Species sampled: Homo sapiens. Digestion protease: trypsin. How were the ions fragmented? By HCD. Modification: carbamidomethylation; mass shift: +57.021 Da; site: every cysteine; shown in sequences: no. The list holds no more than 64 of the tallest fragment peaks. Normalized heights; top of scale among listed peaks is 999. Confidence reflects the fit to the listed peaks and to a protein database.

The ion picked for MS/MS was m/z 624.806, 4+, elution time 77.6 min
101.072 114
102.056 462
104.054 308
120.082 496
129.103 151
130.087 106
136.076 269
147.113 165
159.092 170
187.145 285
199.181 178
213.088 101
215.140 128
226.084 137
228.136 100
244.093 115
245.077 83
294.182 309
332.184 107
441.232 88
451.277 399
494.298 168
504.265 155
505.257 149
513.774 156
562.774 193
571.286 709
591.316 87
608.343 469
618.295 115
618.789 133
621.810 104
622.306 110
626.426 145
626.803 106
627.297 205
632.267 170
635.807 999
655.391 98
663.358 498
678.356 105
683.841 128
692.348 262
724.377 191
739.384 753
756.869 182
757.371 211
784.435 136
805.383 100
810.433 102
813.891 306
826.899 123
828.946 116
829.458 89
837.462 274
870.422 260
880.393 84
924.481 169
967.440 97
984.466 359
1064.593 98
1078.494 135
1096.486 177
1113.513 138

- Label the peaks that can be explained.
  Imm-Q 101.072
Imm-E 102.056
Imm-M 104.054
Imm-F 120.082
y1-18 129.103
y1-17 130.087
y1 147.113
EN-18 internal 226.084
EN internal 244.093
DE internal 245.077
y2 294.182
b7-17(2+) 441.232
y4 494.298
b8-17(2+) 505.257
b8(2+) 513.774
b9-17(2+) 562.774
b9(2+) 571.286
y5-17 591.316
y5 608.343
b10-18(2+) 626.803
b10-17(2+) 627.297
b10(2+) 635.807
b5 655.391
b11-17(2+) 683.841
b11(2+) 692.348
y6 739.384
b12(2+) 756.869
b12(2+) iso1 757.371
b6 784.435
b13-17(2+) 805.383
b13(2+) 813.891
y7 870.422
y8-17 967.440
y8 984.466
y9-17 1096.486
y9 1113.513

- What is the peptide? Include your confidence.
  RKELQENQDEIENMMNSIFK
Confidence in the match: 0.99

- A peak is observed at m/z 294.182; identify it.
  m/z: 294.182 | Ion: y2 | Description: the last 2 residues (FK), charge 1+